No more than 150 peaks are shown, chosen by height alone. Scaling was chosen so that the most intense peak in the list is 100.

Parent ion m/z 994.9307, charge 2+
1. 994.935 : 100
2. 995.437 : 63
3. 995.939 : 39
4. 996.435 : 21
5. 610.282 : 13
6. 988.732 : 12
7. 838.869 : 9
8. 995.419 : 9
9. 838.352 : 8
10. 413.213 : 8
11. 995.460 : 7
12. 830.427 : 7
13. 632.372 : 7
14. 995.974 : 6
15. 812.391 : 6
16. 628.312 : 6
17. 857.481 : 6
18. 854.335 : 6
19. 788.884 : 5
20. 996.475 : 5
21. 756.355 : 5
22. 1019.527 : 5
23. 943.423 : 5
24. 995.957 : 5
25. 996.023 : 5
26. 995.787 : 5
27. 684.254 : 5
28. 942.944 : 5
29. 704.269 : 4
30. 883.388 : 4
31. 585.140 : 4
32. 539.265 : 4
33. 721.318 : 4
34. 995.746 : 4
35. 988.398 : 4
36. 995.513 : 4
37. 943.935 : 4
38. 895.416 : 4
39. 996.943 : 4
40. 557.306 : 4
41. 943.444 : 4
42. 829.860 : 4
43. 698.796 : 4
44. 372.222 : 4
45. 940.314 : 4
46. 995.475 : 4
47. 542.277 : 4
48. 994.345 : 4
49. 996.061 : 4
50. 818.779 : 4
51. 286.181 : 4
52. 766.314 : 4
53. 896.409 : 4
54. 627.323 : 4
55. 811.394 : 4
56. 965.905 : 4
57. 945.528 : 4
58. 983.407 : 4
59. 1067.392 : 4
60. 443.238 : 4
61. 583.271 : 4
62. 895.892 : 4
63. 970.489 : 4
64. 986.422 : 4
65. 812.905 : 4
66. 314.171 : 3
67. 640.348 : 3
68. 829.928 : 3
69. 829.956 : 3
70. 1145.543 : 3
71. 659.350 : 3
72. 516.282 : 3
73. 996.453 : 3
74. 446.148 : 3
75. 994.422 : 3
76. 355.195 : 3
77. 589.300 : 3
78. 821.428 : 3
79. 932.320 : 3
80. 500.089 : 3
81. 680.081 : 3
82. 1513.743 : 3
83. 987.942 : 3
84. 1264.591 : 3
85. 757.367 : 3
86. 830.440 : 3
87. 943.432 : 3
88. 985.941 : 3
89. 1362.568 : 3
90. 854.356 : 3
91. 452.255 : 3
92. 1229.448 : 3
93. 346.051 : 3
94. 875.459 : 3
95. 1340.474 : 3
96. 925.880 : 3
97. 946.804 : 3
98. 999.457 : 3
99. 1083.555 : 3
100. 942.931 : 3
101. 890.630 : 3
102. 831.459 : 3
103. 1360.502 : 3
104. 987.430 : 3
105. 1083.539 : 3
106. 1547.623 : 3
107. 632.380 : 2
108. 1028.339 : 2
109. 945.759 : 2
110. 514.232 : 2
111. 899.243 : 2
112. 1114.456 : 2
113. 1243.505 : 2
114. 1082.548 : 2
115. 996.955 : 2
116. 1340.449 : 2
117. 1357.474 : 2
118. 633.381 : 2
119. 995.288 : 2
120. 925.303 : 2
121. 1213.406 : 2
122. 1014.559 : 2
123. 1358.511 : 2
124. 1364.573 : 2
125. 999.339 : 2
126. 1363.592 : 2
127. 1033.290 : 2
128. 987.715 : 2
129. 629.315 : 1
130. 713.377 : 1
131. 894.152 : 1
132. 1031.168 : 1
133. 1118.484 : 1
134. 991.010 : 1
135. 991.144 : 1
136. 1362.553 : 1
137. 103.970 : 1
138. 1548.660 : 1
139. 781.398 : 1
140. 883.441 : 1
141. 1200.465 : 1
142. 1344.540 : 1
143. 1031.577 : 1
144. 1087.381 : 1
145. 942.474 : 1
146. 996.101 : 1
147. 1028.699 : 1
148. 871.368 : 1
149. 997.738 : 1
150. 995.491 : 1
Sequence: AEIQNAEDY[Phospho]NEIFQPK (0.90)
PTMs: phosphorylation on Y9
Mass error: -4.8 ppm
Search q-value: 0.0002
Protein: Katanin p80 WD40 repeat-containing subunit B1 (KATNB1, Q9BVA0)
Taxon: Homo sapiens
Measured neutral mass: 1987.847 Da
Labelled peaks: a(3) (286.181) | b(3) (314.171) | y(3)-NH3 (355.195) | y(3) (372.222) | b(6)-NH3 (610.282) | y(5) (632.380) | y(5) isotope (633.381) | b(7) (756.355) | y(13)++ (838.352) | b(8)-NH3 (854.356) | b(8) (871.368) | y(7) (875.459) | precursor-H2O++ (985.941) | precursor-NH3++ (986.422) | precursor++ (994.935) | precursor++ isotope (995.437) | y(8) (1118.484) | b(11)-NH3 (1340.474) | y(10)-H2O (1344.540) | b(11) (1357.474) | y(10) (1362.568) | y(12) (1547.623)

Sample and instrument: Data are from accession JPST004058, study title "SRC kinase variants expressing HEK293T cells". Source organism: Homo sapiens. Recorded for this sample: strain: HEK293T; material: cell lysate; extract: TiO2 phosphopeptide enrichment. Protease for the digest: trypsin.